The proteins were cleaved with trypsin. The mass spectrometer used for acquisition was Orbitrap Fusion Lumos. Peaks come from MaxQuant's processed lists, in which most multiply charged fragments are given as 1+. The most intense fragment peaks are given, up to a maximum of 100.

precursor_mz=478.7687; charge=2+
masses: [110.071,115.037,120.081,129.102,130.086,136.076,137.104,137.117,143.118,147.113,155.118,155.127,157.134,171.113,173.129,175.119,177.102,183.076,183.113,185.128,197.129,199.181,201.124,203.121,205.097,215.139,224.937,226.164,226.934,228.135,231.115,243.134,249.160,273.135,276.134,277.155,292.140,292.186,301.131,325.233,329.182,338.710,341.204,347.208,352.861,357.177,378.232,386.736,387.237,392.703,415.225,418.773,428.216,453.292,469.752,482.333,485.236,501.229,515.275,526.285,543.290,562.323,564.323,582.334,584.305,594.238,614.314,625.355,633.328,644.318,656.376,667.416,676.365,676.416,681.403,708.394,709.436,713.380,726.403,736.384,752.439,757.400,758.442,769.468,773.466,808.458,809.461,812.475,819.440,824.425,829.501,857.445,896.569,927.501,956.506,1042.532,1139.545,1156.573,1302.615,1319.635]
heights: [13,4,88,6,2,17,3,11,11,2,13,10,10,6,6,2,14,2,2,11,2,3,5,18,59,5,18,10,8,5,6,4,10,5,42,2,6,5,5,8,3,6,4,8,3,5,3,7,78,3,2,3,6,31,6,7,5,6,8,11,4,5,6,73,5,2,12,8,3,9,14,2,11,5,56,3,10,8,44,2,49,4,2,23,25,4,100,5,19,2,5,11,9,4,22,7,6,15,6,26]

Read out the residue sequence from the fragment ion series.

The precursor at m/z 478.7687, charge 2+, has a neutral mass of 955.523 Da.

In the y series, reading runs from the C-terminus and begins at water plus a proton (19.018):
y1 155.127: +136.109 = K(+8.01)
y2 226.164: +71.037 = A
y3 325.233: +99.069 = V
y ion 453.292: +128.059 = possibly Q, or A + G
y ion 582.334: +129.042 = E
y ion 681.403: +99.069 = V
y ion 752.439: +71.036 = A
y ion 809.461: +57.022 = G
Step from the last y ion to MH+: 147.07 = F

b-ion ladder, read starting at the N-terminus, from a single proton (1.007):
b2 205.097: +204.090 = possibly F + G
b3 276.134: +71.037 = A

Result: FGAVE[gap 128.059]VAK[+8.0142], incomplete where a mass is shown.

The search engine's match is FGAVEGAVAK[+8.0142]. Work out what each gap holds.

128.059: GA, 128.059 by calculation
Its calculated mass is 955.522 Da, and the precursor gives 955.523.

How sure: confident
Peaks accounted for: 120.081 imm(F), 137.117 y1-H2O, 143.118 AV-CO internal, 155.127 y1, 171.113 AV internal, 177.102 a2, 205.097 b2, 226.164 y2, 228.135 GAV internal, 276.134 b3, 325.233 y3, 341.204 y7^2+, 357.177 GAVE internal, 453.292 y5, 564.323 y6-H2O, 582.334 y6, 681.403 y7, 752.439 y8, 809.461 y9